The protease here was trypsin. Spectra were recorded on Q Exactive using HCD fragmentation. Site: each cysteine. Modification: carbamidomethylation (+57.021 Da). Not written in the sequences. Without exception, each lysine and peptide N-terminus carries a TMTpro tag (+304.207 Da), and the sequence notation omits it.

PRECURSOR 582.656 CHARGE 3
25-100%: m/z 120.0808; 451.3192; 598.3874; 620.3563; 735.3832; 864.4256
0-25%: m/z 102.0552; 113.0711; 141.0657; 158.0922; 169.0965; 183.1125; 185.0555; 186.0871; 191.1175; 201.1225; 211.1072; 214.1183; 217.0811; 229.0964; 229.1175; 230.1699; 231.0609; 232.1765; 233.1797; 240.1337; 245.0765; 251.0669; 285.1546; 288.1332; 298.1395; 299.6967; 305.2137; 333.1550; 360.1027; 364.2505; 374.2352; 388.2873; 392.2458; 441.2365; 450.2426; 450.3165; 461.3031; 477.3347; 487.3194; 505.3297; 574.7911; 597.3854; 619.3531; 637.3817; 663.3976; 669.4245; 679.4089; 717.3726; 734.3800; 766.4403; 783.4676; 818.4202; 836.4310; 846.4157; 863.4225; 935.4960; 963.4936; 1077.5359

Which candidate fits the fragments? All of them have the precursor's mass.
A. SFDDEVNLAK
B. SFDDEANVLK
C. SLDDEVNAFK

C fits best. Matched fragment ions of the b and y series: 2 for A, 2 for B and 12 for C.

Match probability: 99%
Peak annotations: 102.0552 is imm E; 120.0808 is imm F; 158.0922 is internal NA-CO; 186.0871 is internal NA; 201.1225 is internal LD-CO; 214.1183 is internal VN; 217.0811 is internal DE-CO; 229.1175 is internal LD; 231.0609 is internal DD; 245.0765 is internal DE; 285.1546 is internal VNA; 299.6967 is y2²⁺; 305.2137 is tag ion; 333.1550 is internal NAF; 360.1027 is internal DDE; 364.2505 is a1; 392.2458 is b1; 451.3192 is y1; 477.3347 is a2; 487.3194 is b2-H2O; 505.3297 is b2; 598.3874 is y2; 620.3563 is b3; 669.4245 is y3; 717.3726 is b4-H2O; 735.3832 is b4; 766.4403 is y4-NH3; 783.4676 is y4; 836.4310 is a5; 846.4157 is b5-H2O; 864.4256 is b5; 935.4960 is a6; 963.4936 is b6; 1077.5359 is b7